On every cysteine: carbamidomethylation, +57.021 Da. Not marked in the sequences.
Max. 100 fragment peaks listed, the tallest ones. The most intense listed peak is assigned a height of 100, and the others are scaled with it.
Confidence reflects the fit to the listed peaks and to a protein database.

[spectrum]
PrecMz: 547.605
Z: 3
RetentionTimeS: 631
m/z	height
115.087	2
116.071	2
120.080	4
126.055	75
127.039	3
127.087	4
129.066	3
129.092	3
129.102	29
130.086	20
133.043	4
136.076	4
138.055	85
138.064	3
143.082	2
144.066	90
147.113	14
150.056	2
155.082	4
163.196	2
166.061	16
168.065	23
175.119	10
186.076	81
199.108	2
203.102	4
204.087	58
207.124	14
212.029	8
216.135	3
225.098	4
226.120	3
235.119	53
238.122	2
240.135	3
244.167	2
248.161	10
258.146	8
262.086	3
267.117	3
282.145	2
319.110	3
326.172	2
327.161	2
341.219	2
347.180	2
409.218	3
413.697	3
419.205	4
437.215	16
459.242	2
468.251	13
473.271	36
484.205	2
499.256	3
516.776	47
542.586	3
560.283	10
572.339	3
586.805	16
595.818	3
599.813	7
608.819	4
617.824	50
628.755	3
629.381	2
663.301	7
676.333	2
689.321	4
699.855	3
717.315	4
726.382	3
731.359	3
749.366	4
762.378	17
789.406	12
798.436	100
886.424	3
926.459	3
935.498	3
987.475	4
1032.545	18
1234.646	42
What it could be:
* TTPHPEVPQTK with O-linked sugar of composition HexNAc2 (+406.159 Da) (unlocalised) 0.90
Observed mass: 1639.793 Da
Annotated peaks: y_1 147.113; y_2 248.161; y_4 473.271; y_5 572.339; y_7 798.436; y_8 935.498; y_8++ 468.251; y_9 1032.545; y_9++ 516.776; b_2 203.102; b_4 437.215; b_7 762.378; y_1-H2O 129.102; y_1-NH3 130.086; y_2-NH3++ 116.071; y_8-H2O++ 459.242; b_3-H2O 282.145; b_4-H2O 419.205; a_4 409.218; HexNAc fragment 138.055; HexNAc fragment 144.066; HexNAc-2H2O 168.065; HexNAc-H2O 186.076; HexNAc 204.087; Y0++ 617.824; Y0 1234.646; internal TP 199.108; internal PH-CO 207.124; internal PQ 226.120; internal PH 235.119; internal PEV 326.172; internal PHPEV 560.283

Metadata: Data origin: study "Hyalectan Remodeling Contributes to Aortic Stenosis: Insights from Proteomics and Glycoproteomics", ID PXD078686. The sample analysed here came from Homo sapiens. The sample: material: aortic valve leaflet; extract: 4 M guanidine hydrochloride extract (core matrisome), deglycosylated. Digest: trypsin. MS instrument: Q Exactive HF | fragmentation: HCD.